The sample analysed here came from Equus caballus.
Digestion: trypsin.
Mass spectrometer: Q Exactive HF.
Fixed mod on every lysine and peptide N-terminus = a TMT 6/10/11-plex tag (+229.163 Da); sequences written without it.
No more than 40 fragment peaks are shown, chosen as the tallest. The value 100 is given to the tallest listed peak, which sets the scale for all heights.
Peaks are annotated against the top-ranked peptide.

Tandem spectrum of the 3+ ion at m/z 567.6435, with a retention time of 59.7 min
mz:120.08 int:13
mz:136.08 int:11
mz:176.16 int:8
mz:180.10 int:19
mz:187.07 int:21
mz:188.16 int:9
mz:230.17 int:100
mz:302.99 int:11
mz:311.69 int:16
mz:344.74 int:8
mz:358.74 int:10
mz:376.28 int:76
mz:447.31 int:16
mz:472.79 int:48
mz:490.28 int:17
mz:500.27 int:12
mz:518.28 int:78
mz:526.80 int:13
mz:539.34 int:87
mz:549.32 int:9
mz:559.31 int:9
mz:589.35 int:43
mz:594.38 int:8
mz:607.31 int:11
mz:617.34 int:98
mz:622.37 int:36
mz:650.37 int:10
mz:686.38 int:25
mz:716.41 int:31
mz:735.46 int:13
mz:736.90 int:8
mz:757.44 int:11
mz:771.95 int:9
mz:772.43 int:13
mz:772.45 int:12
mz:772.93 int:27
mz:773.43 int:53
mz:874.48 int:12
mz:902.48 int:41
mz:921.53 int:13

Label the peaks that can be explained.
imm(Y) (136.08), internal GE (187.07), intact tag (230.17), y1 (376.28), a4 (490.28), b4-H2O (500.27), b4 (518.28), y2 (539.34), a5 (589.35), b5 (617.34), y3-CH4SO (622.37), y3 (686.38), b6 (716.41), y4-CH4SO (735.46), b7 (773.43), a8 (874.48), b8 (902.48), y6-CH4SO (921.53)

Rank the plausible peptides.
GSGSVVGELM[+15.9949]YK
P(correct): 0.99

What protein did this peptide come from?
Solute carrier family 25 member 12 (SLC25A12, F6Z6J3), residues 373 to 384.

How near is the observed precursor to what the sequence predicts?
theoretical_mz=567.6480; error=-7.9 ppm.

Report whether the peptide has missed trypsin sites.
None present.

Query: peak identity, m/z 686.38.
The signal at m/z 686.38 is annotated y3: the last 3 residues (MYK), charge 1+.